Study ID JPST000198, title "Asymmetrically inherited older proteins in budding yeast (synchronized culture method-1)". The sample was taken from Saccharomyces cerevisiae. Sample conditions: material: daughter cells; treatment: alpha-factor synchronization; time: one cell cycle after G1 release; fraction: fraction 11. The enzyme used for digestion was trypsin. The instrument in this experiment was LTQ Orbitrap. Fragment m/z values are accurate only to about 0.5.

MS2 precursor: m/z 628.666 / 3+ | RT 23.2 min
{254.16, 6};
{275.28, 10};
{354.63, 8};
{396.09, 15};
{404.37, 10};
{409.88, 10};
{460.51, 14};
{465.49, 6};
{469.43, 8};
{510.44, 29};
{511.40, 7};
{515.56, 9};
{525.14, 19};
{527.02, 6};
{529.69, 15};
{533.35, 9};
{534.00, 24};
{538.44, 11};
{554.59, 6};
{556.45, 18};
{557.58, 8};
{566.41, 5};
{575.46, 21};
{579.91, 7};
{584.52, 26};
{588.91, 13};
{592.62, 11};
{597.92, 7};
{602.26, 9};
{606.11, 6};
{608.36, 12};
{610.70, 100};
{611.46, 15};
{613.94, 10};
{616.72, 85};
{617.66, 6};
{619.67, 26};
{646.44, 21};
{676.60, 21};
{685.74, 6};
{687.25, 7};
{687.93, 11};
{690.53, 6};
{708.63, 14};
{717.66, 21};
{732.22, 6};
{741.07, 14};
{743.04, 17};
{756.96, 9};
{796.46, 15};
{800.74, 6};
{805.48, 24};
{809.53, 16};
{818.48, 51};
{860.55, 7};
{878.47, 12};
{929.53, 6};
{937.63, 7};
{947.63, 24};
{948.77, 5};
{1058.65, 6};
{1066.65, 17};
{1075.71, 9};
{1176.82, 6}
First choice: RPQQPTTQETALEEKK
Est. probability: 99%
Alternative assignments: none
Modifications: none; Theoretical neutral mass: 1882.9749 Da; Matched intensity: 52%; Bond coverage: 11 of 15; Organism: Saccharomyces cerevisiae; Observed mass: 1882.976 Da; Order not fixed by the main ion series: R1-P2, P5-T6
Assignments:
{254.16, 6} [b2];
{275.28, 10} [y2];
{354.63, 8} [?];
{396.09, 15} [?];
{404.37, 10} [y3];
{409.88, 10} [y7++];
{460.51, 14} [b8-H2O++];
{465.49, 6} [y8-H2O++];
{469.43, 8} [b8++];
{510.44, 29} [b4];
{511.40, 7} [b4 iso1];
{515.56, 9} [?];
{525.14, 19} [?];
{527.02, 6} [?];
{529.69, 15} [?];
{533.35, 9} [y4];
{534.00, 24} [b9++];
{538.44, 11} [y9++];
{554.59, 6} [?];
{556.45, 18} [?];
{557.58, 8} [?];
{566.41, 5} [?];
{575.46, 21} [b10-H2O++];
{579.91, 7} [?];
{584.52, 26} [b10++];
{588.91, 13} [y10++];
{592.62, 11} [?];
{597.92, 7} [?];
{602.26, 9} [?];
{606.11, 6} [?];
{608.36, 12} [?];
{610.70, 100} [?];
{611.46, 15} [?];
{613.94, 10} [?];
{616.72, 85} [?];
{617.66, 6} [?];
{619.67, 26} [?];
{646.44, 21} [y5];
{676.60, 21} [b12++];
{685.74, 6} [?];
{687.25, 7} [?];
{687.93, 11} [y12++];
{690.53, 6} [b6-H2O];
{708.63, 14} [b6];
{717.66, 21} [y6];
{732.22, 6} [?];
{741.07, 14} [b13++];
{743.04, 17} [?];
{756.96, 9} [?];
{796.46, 15} [b14-H2O++];
{800.74, 6} [?];
{805.48, 24} [b14++];
{809.53, 16} [b7];
{818.48, 51} [y7];
{860.55, 7} [b15-H2O++];
{878.47, 12} [?];
{929.53, 6} [y8-H2O];
{937.63, 7} [b8];
{947.63, 24} [y8];
{948.77, 5} [y8 iso1];
{1058.65, 6} [y9-NH3];
{1066.65, 17} [b9];
{1075.71, 9} [y9];
{1176.82, 6} [y10]